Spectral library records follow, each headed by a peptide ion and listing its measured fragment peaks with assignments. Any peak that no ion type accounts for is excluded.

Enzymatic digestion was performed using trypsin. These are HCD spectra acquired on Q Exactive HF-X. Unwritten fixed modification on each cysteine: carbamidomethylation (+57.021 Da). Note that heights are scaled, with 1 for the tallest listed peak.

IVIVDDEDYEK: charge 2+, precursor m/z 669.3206
102.055(0.105) = immonium E
129.102(0.519) = y1-H2O
130.086(0.113) = y1-NH3
136.076(0.321) = immonium Y
147.113(0.250) = y1
185.164(1.000) = a2
213.160(0.740) = b2
326.243(0.096) = b3
439.218(0.099) = y3
554.245(0.067) = y4
660.807(0.073) = prec-NH3(2+)
798.314(0.072) = y6
913.346(0.271) = y7
1125.499(0.344) = y9
1224.560(0.078) = y10
Confidence: good

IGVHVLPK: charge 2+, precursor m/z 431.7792
70.066(0.315) = immonium P
72.081(0.317) = immonium V
84.081(0.247) = immonium K-NH3
86.097(1.000) = immonium L/I
101.107(0.031) = immonium K
110.071(0.142) = immonium H
129.102(0.250) = y1-H2O
130.086(0.074) = y1-NH3
143.118(0.035) = a2
147.112(0.185) = y1
171.112(0.094) = b2
226.154(0.091) = y2-H2O
237.134(0.067) = internal-VH
244.165(0.276) = y2
294.153(0.061) = internal-GVH
297.191(0.183) = y5(2+)
336.204(0.025) = internal-VHV
346.724(0.052) = y6(2+)
350.218(0.072) = internal-HVL
357.248(0.071) = y3
375.236(0.193) = y7(2+)
393.223(0.112) = internal-GVHV
407.238(0.071) = b4
449.286(0.022) = internal-VHVL
456.317(0.055) = y4
478.315(0.057) = a5
506.307(0.227) = b5
591.392(0.022) = a6
593.375(0.080) = y5
619.389(0.068) = b6
Confidence: firm